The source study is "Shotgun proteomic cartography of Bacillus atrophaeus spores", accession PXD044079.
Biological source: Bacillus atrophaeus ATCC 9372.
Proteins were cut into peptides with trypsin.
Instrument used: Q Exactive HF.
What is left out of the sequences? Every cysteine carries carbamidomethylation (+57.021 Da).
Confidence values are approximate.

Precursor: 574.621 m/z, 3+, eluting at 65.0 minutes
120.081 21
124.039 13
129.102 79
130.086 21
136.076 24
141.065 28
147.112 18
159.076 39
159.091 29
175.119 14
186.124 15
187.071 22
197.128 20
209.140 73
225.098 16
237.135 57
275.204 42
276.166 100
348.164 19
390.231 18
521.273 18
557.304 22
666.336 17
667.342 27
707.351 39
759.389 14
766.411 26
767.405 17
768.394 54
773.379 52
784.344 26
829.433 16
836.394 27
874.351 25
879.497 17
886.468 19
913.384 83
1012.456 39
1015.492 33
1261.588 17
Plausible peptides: {"GESTRLEIEWMDKK": 0.99}
Mods: none; Calculated monoisotopic mass: 1720.8454 Da; Intensity explained: 42%; Protein's organism: Bacillus atrophaeus
Peak labels: 147.11 is y(1); 275.20 is y(2); 390.23 is y(3); 521.27 is y(4); 707.35 is y(5); 836.39 is y(6); 768.39 is y(12)++; 187.07 is b(2); 773.38 is b(7); 886.47 is b(8); 1015.49 is b(9); 129.10 is y(1)-H2O; 130.09 is y(1)-NH3; 759.39 is y(12)-H2O++; 159.08 is a(2); 159.09 is imm. W